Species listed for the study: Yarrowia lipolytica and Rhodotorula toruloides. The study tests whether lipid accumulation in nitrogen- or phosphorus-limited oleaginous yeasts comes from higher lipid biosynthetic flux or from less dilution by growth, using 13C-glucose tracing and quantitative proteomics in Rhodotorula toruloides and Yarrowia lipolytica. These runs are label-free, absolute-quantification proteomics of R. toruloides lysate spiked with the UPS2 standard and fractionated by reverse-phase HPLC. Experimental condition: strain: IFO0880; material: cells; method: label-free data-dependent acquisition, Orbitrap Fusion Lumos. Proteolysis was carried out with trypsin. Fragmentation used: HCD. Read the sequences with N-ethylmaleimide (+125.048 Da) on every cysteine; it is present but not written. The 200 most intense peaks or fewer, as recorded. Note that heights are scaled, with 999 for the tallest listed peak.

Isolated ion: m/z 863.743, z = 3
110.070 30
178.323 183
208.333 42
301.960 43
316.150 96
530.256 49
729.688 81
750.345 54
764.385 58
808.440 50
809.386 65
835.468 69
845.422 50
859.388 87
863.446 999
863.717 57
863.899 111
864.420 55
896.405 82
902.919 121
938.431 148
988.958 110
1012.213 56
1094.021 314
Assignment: DSLSPLTASGGLNQSGAHSPYGETSR 90%
Formula: C107H169N33O42 | Calculated monoisotopic mass: 2588.2103 Da | Bonds covered: 8 of 25 | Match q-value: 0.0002
Assignments: Imm-H 110.070 | b3 316.150 | y7 809.386 | y17^2+ 859.388 | y8 896.405 | y18^2+ 902.919 | y19^2+ 938.431 | y20^2+ 988.958 | y22^2+ 1094.021